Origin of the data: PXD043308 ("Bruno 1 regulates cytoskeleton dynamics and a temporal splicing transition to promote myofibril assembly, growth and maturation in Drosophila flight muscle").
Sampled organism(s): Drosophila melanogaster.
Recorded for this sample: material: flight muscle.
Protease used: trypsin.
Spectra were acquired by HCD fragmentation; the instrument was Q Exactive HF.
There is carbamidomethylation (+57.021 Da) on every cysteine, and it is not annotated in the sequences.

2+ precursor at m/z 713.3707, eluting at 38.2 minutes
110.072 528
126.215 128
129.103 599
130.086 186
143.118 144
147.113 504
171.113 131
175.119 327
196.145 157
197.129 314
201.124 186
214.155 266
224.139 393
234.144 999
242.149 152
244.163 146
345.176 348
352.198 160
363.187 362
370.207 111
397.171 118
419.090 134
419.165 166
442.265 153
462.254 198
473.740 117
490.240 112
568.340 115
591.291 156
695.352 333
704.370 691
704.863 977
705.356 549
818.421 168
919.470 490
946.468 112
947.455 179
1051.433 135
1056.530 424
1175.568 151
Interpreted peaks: y1 (147.11) | y2 (234.14) | y3 (363.19) | y4 (462.25) | y5 (591.29) | y7 (818.42) | y8 (919.47) | y9 (1056.53) | b2 (242.15) | b3 (370.21) | y1-H2O (129.10) | y1-NH3 (130.09) | y3-H2O (345.18) | b2-H2O (224.14) | b3-H2O (352.20) | b4-NH3 (490.24) | b8-H2O (946.47) | b8-NH3 (947.46) | b8-H2O²⁺ (473.74) | b10-NH3 (1175.57) | a2 (214.16) | precursor-H2O²⁺ (704.37) | imm H (110.07)
First choice: QLQHTLNEVQ[Deamidated]SK
ID confidence: 99%
Modified residues: deamidation on Q10; Monoisotopic mass: 1424.7260 Da; Precursor error: +0.6 ppm; Bonds covered: 9 of 11; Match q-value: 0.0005; Precursor neutral mass: 1424.727 Da; Stretches of unproven order: Q1-L2, L6-N7